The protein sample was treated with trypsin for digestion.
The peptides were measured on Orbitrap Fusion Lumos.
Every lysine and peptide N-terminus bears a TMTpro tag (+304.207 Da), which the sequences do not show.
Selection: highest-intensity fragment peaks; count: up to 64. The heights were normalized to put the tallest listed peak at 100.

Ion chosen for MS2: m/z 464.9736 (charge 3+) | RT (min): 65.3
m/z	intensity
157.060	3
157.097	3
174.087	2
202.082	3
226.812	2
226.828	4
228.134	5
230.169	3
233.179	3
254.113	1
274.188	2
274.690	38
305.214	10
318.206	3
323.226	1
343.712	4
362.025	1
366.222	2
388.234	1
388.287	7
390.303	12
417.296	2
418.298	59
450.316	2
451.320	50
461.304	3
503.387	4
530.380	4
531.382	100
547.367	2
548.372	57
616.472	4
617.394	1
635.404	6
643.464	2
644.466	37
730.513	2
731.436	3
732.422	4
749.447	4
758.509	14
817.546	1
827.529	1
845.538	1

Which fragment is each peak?
451.320 y1 +K; 548.372 y2 +P; 274.690 y2++; 635.404 y3 +S; 318.206 y3++; 749.447 y4 +N; 418.298 b1 +I; 531.382 b2 +L; 644.466 b3 +I; 758.509 b4 +N; 845.538 b5 +S; 617.394 y3-H2O; 731.436 y4-H2O; 732.422 y4-NH3; 366.222 y4-H2O++; 827.529 b5-H2O; 390.303 a1; 503.387 a2; 616.472 a3; 730.513 a4; 817.546 a5; 174.087 int. NS-CO; 202.082 int. NS; 228.134 int. IN; 305.214 whole tag

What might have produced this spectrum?
ILINSPK
Certainty: 0.99

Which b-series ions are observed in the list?
b1, b2, b3, b4 and b5.

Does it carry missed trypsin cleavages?
Zero missed sites.

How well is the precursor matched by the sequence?
The mass error is -0.5 ppm, as the calculated m/z is 464.9739.

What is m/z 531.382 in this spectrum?
The peak at m/z 531.382 is b2: the first 2 residues (IL), charge 1+.